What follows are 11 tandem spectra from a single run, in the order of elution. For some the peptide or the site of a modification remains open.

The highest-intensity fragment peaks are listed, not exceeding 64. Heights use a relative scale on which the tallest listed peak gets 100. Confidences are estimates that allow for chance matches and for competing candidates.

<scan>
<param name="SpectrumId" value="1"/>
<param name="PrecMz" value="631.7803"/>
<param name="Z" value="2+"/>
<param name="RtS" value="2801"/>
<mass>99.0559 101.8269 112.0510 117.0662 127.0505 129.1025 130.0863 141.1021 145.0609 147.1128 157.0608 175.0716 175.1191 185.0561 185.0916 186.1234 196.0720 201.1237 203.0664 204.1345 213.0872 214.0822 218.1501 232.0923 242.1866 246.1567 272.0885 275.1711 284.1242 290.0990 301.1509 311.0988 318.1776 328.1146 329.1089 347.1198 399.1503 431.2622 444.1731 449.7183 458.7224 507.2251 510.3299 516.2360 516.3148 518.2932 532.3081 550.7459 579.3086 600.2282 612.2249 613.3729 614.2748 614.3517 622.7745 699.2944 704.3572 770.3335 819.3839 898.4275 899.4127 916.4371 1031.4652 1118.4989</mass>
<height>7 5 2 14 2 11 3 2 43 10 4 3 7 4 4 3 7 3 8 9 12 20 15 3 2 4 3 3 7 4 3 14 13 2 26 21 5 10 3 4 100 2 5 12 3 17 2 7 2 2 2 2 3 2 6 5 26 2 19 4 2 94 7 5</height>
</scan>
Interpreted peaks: y1 +K = 147.1128; y2 +A = 218.1501; y4 +NV = 431.2622; y5 +S = 518.2932; y7 +AN(deam) = 704.3572; y8 +D = 819.3839; y9 +P = 916.4371; y9 2+ = 458.7224; y10 +D = 1031.4652; y10 2+ = 516.2360; y11 +S = 1118.4989; b2 +GS = 145.0609; b3 +S = 232.0923; b4 +D = 347.1198; b5 +P = 444.1731; y1-H2O = 129.1025; y1-NH3 = 130.0863; y2-NH3 = 201.1237; y9-H2O = 898.4275; y9-NH3 = 899.4127; y9-H2O 2+ = 449.7183; y10-H2O 2+ = 507.2251; y11-H2O 2+ = 550.7459; b2-H2O = 127.0505; b3-H2O = 214.0822; b4-H2O = 329.1089; b7-H2O = 612.2249; a2 = 117.0662; p-H2O 2+ = 622.7745; int SS-H2O = 157.0608; int SS = 175.0716; int SD-H2O = 185.0561; int DP-CO = 185.0916; int SD = 203.0664; int DP = 213.0872; int SSD-H2O = 272.0885; int PDA = 284.1242; int SSD = 290.0990; int SNV = 301.1509; int DPD = 328.1146; int DPDA = 399.1503; int PDAN(deam)SN = 600.2282
Assignment: GSSDPDAN(deam)SNVAK
P(correct): 98%
Modified residues: deamidation on N8; Precursor error: +3.0 ppm; Bond coverage: 9 of 12

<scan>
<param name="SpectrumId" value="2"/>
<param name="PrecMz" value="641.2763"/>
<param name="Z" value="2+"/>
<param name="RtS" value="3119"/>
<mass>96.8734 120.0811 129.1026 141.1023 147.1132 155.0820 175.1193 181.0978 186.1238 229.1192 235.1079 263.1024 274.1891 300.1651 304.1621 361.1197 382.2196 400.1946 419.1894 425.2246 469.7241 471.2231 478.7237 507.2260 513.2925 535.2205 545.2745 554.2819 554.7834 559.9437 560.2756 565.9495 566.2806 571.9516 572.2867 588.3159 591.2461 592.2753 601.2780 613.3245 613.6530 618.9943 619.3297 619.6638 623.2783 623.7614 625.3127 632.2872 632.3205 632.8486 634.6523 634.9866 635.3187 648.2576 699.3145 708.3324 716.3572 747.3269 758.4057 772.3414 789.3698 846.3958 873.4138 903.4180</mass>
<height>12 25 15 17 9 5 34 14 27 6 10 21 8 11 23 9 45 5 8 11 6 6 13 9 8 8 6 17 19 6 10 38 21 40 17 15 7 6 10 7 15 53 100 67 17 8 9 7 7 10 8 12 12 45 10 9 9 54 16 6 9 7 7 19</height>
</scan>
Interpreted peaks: y1 +R = 175.1193; y2 +E = 304.1621; y3 +D = 419.1894; y6 +GGN(deam) = 648.2576; y7 +V = 747.3269; y8 +V = 846.3958; y9 +G = 903.4180; b6 = 535.2205; b4-H2O = 361.1197; b6-CH4SO = 471.2231; a6 = 507.2260
Assignment: SGSM(ox)GVVGGN(deam)DER
P(correct): 95%
Modified residues: oxidation on M4 and deamidation on N10; Precursor error: +6.0 ppm; Bond coverage: 7 of 12

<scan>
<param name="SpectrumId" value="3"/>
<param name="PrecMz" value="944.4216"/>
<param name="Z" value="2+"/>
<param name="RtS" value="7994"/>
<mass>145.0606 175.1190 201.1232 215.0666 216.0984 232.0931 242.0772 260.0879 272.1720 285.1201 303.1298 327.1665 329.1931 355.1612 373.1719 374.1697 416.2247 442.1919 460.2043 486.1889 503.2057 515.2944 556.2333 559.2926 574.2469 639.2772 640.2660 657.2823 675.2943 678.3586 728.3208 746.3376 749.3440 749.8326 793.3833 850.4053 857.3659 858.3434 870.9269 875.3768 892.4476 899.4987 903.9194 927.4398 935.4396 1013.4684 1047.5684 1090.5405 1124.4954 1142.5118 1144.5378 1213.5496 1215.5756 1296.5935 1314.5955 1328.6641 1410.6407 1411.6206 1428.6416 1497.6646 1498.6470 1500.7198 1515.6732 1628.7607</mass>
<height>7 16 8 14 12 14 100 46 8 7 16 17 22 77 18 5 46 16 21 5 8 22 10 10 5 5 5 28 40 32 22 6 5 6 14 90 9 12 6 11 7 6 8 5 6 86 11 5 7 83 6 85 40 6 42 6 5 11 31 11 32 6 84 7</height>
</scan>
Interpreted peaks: y1 +R = 175.1190; y2 +P = 272.1720; y3 +G = 329.1931; y4 +S = 416.2247; y5 +V = 515.2944; y6 +Y = 678.3586; y7 +D = 793.3833; y8 +G = 850.4053; y9 +Y = 1013.4684; y10 +E = 1142.5118; y11 +A = 1213.5496; y12 +T = 1314.5955; y13 +N = 1428.6416; y14 +S = 1515.6732; y15 +I = 1628.7607; b2 +(cam)-DS = 260.0879; b3 +I = 373.1719; b4 +S = 460.2043; b5 +N = 574.2469; b6 +T = 675.2943; b7 +A = 746.3376; b8 +E = 875.3768; y10-H2O = 1124.4954; y12-H2O = 1296.5935; y13-H2O = 1410.6407; y13-NH3 = 1411.6206; y14-H2O = 1497.6646; y14-NH3 = 1498.6470; y14-NH3 2+ = 749.8326; b2-H2O = 242.0772; b3-H2O = 355.1612; b4-H2O = 442.1919; b5-H2O = 556.2333; b6-H2O = 657.2823; b7-H2O = 728.3208; b8-H2O = 857.3659; b8-NH3 = 858.3434; a1 = 145.0606; a2 = 232.0931; int SI = 201.1232; int NT = 216.0984; int SNT-H2O = 285.1201; int SNT = 303.1298; int SNTA = 374.1697
Assignment: (cam)-DSISNTAEYGDYVSGPR
P(correct): 70%

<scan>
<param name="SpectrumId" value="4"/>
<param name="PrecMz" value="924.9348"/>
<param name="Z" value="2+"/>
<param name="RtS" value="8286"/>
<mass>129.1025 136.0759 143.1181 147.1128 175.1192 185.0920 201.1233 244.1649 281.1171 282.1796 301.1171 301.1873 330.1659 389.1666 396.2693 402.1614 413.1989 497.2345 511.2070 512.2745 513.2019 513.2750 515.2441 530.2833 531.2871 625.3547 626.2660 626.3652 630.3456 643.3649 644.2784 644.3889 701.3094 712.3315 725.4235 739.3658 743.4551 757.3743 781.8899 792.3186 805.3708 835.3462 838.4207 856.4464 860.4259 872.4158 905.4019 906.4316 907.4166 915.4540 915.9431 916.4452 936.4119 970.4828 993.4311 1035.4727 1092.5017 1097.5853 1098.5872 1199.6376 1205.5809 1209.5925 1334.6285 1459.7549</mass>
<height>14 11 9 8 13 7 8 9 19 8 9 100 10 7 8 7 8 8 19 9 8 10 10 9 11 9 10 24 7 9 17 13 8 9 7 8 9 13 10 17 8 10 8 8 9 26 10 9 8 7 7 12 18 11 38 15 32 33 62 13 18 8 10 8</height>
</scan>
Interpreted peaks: y1 +K = 147.1128; y2 +P = 244.1649; y7 = 805.3708; y8 +M = 936.4119; y9 +G = 993.4311; y10 +V = 1092.5017; y11 +I = 1205.5809; y12 +E = 1334.6285; b5 = 402.1614; b6 +L = 515.2441; b8 +EI = 757.3743; b9 +V = 856.4464; y1-H2O = 129.1025; b6-H2O = 497.2345; b8-H2O = 739.3658; b9-H2O = 838.4207; p-H2O 2+ = 915.9431; p-H2O 2+ isotope = 916.4452
Assignment: GADTGLEIVGMNSTSD(cam)PK
P(correct): 35%

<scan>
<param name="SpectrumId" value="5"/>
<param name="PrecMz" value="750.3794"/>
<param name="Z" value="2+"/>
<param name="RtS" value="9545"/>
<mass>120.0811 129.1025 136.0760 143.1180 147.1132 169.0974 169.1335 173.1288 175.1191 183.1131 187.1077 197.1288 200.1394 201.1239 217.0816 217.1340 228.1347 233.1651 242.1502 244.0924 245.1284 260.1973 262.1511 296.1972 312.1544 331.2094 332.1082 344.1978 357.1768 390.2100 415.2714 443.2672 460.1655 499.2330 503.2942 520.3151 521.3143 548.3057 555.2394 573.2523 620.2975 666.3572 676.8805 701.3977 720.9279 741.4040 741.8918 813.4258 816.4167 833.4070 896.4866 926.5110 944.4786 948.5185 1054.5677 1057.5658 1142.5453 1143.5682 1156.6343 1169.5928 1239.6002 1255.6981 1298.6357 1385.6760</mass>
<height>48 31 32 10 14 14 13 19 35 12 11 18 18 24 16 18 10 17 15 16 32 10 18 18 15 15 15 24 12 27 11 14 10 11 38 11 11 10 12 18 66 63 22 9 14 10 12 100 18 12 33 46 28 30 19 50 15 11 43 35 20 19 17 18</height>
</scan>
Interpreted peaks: y1 +R = 175.1191; y2 +S = 262.1511; y3 +Q = 390.2100; y4 +L = 503.2942; y5 +Y = 666.3572; y6 +F = 813.4258; y7 +L = 926.5110; y8 +Q = 1054.5677; y9 +D = 1169.5928; y10 +E = 1298.6357; y11 +S = 1385.6760; b2 +IS = 201.1239; b5 +EDQ = 573.2523; b7 +LF = 833.4070; b2-H2O = 183.1131; b3-H2O = 312.1544; b5-H2O = 555.2394; a2 = 173.1288; int SE = 217.0816; int QL = 242.1502; int DQ = 244.0924; int SED = 332.1082; int DQL = 357.1768; int SEDQ = 460.1655; imm F = 120.0811; imm Y = 136.0760
Assignment: ISEDQLFYLQSR as its M+1 isotope
P(correct): 99%
Modified residues: none; Bond coverage: 11 of 11

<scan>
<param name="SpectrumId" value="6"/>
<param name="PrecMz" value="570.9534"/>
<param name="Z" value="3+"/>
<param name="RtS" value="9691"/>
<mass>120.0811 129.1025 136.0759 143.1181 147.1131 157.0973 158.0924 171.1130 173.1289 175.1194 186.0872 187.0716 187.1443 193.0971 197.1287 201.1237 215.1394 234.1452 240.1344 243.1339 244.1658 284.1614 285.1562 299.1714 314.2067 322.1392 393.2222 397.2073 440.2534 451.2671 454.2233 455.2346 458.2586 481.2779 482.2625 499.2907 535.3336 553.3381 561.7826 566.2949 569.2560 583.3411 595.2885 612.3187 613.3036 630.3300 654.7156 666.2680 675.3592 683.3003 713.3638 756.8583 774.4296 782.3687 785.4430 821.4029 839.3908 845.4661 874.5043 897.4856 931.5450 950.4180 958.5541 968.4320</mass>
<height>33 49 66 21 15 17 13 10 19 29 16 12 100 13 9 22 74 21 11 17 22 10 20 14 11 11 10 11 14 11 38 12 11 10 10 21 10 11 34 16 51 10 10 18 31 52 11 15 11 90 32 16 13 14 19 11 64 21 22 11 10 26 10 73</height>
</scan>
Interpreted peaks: y1 +K = 147.1131; y2 +S = 234.1452; y3 +Y = 397.2073; y5 +N(deam)G = 569.2560; y6 +N = 683.3003; y7 +V = 782.3687; y8 +G = 839.3908; y9 +E = 968.4320; b2 +TL = 215.1394; b3 +V = 314.2067; b5 +AN = 499.2907; b6 +M = 630.3300; y1-H2O = 129.1025; y6-NH3 = 666.2680; y9-H2O = 950.4180; b2-H2O = 197.1287; b5-H2O = 481.2779; b5-NH3 = 482.2625; b6-H2O = 612.3187; b6-NH3 = 613.3036; a2 = 187.1443; int VA-CO = 143.1181; int GV = 157.0973; int AN-CO = 158.0924; int VA = 171.1130; int AN = 186.0872; int EG = 187.0716; int IE = 243.1339; int VAN = 285.1562; imm Y = 136.0759
Assignment: TLVANMIEGVNN(deam)GYSK
P(correct): 98%
Modified residues: deamidation on N12; Precursor error: +5.2 ppm; Bond coverage: 12 of 15

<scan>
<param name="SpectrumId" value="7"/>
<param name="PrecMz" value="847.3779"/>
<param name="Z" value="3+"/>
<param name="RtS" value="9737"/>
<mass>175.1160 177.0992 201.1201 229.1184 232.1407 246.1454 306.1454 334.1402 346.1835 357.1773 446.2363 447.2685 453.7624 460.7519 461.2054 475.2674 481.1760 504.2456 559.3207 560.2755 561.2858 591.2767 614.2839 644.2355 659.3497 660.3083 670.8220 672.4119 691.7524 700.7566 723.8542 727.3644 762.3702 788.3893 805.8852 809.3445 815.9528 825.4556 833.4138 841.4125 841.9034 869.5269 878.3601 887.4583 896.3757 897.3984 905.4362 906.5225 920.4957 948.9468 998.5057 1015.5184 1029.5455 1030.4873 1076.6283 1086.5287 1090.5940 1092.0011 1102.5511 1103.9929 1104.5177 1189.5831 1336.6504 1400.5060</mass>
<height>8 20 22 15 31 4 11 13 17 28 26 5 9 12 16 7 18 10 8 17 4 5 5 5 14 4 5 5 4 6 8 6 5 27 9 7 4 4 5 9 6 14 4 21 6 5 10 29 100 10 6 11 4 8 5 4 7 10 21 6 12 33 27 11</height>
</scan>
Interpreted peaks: y1 +R = 175.1160; y2 +G = 232.1407; y4 +VD = 446.2363; y5 +I = 559.3207; y6 +L = 672.4119; y8 +PH = 906.5225; y8 2+ = 453.7624; y10 +GL = 1076.6283; y14 2+ = 762.3702; y15 2+ +S = 805.8852; y16 2+ +A = 841.4125; y17 2+ +Q = 905.4362; y18 2+ +S = 948.9468; y19 2+ +Y = 1030.4873; y20 2+ +M(ox) = 1103.9929; b2 +(cam)-FE = 334.1402; b3 +M(ox) = 481.1760; b4 +Y = 644.2355; b12-CH4SO = 1400.5060; a1 = 177.0992; a2 = 306.1454
Assignment: (cam)-FEM(ox)YSQASC(cam)GDDGLPHLIVDGR
P(correct): 65%
Other contenders: FE(cam)M(ox)YSQASC(cam)GDDGLPHLIVDGR, probability 10%
The doubt is over which residue is modified.

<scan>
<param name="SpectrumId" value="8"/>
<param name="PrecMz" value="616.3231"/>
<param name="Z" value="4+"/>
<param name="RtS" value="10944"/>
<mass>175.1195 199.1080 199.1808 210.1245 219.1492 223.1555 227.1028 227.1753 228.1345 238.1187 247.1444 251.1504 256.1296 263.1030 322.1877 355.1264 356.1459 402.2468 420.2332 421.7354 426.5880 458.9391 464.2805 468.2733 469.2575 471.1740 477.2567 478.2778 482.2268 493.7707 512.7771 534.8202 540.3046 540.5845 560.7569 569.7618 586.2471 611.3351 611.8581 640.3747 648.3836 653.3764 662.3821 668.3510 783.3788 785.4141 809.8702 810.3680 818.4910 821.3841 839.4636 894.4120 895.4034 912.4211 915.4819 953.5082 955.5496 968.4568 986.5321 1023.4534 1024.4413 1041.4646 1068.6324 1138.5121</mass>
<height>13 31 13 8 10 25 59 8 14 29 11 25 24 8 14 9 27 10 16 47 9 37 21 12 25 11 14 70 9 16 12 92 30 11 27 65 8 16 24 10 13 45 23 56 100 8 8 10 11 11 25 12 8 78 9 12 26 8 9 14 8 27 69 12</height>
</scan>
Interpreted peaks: y1 +R = 175.1195; y2 +F = 322.1877; y3 +F = 469.2575; y5 +AA = 611.3351; y6 +G = 668.3510; y7 +N(deam) = 783.3788; y8 +E = 912.4211; y9 +E = 1041.4646; y10 +P = 1138.5121; y10 2+ = 569.7618; b2 +HI = 251.1504; b4 +LN = 478.2778; b6 +LG = 648.3836; b8 2+ +HG = 421.7354; b9 +I = 955.5496; b10 +L = 1068.6324; b10 2+ = 534.8202; b12 2+ +PG = 611.8581; b13 2+ +T = 662.3821; y8-H2O = 894.4120; y8-NH3 = 895.4034; y9-H2O = 1023.4534; y9-NH3 = 1024.4413; y10-H2O 2+ = 560.7569; b13-H2O 2+ = 653.3764; a2 = 223.1555; int TP = 199.1080; int IL-CO = 199.1808; int PE = 227.1028; int IL = 227.1753; int LN = 228.1345; int PGT-H2O = 238.1187; int PGT = 256.1296; int PEE = 356.1459; int PEEN(deam) = 471.1740; int PGTPE = 482.2268
Assignment: HILNLGHGILPGTPEEN(deam)GAAFFR as its M+1 isotope
P(correct): 90%
Modified residues: deamidation on N17; Bond coverage: 16 of 22

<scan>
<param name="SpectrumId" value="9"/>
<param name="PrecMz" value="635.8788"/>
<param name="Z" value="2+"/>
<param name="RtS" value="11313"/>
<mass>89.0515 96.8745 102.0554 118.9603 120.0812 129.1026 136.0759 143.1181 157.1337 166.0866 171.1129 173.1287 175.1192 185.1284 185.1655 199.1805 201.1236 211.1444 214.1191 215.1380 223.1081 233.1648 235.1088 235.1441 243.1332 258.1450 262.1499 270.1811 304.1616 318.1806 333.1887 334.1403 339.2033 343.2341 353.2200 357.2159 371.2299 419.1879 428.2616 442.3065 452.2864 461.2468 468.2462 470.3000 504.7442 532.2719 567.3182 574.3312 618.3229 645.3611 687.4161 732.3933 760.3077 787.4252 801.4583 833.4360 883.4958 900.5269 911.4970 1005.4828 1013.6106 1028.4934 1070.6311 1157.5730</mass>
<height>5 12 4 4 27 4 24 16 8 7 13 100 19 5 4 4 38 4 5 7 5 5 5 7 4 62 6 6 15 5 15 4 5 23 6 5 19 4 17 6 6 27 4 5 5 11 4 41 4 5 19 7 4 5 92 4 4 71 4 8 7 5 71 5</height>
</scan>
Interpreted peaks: y1 +R = 175.1192; y2 +S = 262.1499; y3 +A = 333.1887; y4 +Q = 461.2468; y5 +L = 574.3312; y6 +L = 687.4161; y7 +N = 801.4583; y8 +V = 900.5269; y9 +L = 1013.6106; y10 +G = 1070.6311; b2 +SI = 201.1236; b3 +G = 258.1450; b4 +L = 371.2299; b5 +V = 470.3000; y8-NH3 = 883.4958; b4-H2O = 353.2200; b5-H2O = 452.2864; b6-NH3 = 567.3182; a2 = 173.1287; a4 = 343.2341; int IG-CO = 143.1181; int IG = 171.1129; int VN = 214.1191; int GLV = 270.1811
Assignment: SIGLVNLLQASR
P(correct): 99%
Modified residues: none; Precursor error: +2.0 ppm; Bond coverage: 10 of 11

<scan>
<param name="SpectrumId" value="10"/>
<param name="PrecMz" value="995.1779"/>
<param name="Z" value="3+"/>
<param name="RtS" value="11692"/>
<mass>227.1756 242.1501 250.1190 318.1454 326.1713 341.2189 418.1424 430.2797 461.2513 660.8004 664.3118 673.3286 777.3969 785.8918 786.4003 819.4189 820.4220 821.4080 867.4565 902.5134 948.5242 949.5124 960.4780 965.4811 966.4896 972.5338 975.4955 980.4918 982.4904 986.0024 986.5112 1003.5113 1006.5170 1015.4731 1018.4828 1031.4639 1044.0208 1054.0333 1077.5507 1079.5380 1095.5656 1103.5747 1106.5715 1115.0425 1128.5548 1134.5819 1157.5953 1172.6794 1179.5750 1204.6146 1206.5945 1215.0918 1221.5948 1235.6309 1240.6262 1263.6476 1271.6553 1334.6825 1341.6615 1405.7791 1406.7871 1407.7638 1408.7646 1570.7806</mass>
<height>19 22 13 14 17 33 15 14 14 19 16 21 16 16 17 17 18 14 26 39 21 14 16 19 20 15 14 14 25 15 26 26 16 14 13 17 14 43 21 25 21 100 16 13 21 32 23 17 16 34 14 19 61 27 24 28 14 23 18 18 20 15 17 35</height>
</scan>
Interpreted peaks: y20 2+ = 1044.0208; y21 2+ +A = 1079.5380; y22 2+ +A = 1115.0425; y23 2+ +E = 1179.5750; y24 2+ +A = 1215.0918; y25 2+ +L = 1271.6553; b2 +LQ = 242.1501; y8-H2O 2+ = 461.2513; y15-NH3 2+ = 820.4220; y24-NH3 2+ = 1206.5945; b10-NH3 = 966.4896
Assignment: LQAQLAEAASAGSQLAAM(ox)EVSSHALVQER as its M+1 isotope
P(correct): 70%

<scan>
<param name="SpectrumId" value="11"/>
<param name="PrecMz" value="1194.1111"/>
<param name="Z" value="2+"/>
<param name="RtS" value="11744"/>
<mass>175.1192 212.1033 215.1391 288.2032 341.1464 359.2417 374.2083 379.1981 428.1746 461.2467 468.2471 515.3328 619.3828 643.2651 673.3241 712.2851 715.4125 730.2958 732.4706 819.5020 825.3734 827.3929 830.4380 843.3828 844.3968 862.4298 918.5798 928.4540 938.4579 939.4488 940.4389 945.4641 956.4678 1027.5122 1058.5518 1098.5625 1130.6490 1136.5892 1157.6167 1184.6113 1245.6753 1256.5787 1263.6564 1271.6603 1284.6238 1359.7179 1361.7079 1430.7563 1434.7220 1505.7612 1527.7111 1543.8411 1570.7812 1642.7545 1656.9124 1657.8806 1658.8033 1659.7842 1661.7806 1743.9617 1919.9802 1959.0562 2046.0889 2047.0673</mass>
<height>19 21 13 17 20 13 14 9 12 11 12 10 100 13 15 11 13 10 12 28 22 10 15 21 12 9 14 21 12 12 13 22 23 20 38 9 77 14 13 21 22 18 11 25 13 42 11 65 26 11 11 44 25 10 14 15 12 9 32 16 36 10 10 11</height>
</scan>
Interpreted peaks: y5 = 619.3828; y6 +L = 732.4706; y7 +S = 819.5020; y8 +V = 918.5798; y10 +PD = 1130.6490; y11 +D = 1245.6753; y12 +N = 1359.7179; y13 +A = 1430.7563; y14 +L = 1543.8411; y15 +L = 1656.9124; y16 +S = 1743.9617; y19 +GGT = 1959.0562; y20 +S = 2046.0889; y22 2+ +PE = 1136.5892; b2 +NP = 212.1033; b3 +E = 341.1464; b4 +S = 428.1746; b7 +GGT = 643.2651; b8 +S = 730.2958; b9 +L = 843.3828; b10 +L = 956.4678; b11 +A = 1027.5122; b13 +ND = 1256.5787; b8-H2O = 712.2851; b9-H2O = 825.3734; b10-H2O = 938.4579; b10-NH3 = 939.4488; p-H2O 2+ = 1184.6113; int LPY = 374.2083
Assignment: NPESGGTSLLANDPDVSLPYLVK as its M+1 isotope
P(correct): 99%
Modified residues: none; Bond coverage: 15 of 22

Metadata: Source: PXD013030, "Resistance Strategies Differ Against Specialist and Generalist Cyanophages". Conditions of this sample: organism: Synechococcus; treatment: cyanophage infection. The digestion used trypsin. The instrument was Q Exactive, and the fragmentation method was HCD.